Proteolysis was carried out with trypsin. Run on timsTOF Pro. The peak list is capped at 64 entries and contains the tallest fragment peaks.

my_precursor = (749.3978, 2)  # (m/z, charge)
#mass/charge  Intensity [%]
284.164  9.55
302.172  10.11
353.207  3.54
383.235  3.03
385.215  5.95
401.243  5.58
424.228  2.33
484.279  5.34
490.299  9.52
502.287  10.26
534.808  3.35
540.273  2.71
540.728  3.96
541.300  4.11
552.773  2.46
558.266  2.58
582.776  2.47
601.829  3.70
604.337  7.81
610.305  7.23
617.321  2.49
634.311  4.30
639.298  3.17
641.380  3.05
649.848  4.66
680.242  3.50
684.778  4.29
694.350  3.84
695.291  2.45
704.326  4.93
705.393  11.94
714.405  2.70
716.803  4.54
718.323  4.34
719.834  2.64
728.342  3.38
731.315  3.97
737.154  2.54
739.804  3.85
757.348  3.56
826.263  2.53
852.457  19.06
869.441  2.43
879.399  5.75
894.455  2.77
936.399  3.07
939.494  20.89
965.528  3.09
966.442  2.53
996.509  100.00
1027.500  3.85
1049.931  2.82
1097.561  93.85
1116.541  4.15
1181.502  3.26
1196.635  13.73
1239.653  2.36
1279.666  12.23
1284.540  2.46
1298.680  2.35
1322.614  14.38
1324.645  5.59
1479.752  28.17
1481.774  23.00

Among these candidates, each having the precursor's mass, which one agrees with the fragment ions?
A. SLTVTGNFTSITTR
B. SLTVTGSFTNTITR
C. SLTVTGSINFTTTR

Best fit: B
Matched b and y ions: 8 for A, 12 for B and 8 for C.

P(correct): 0.99
Fragment assignments:
284.164  b3-H2O
302.172  b3
383.235  b4-H2O
401.243  b4
484.279  b5-H2O
490.299  y4
502.287  b5
540.273  y10-H2O++
541.300  b6-H2O
604.337  y5
705.393  y6
852.457  y7
894.455  b9
939.494  y8
996.509  y9
1097.561  y10
1196.635  y11
1279.666  y12-H2O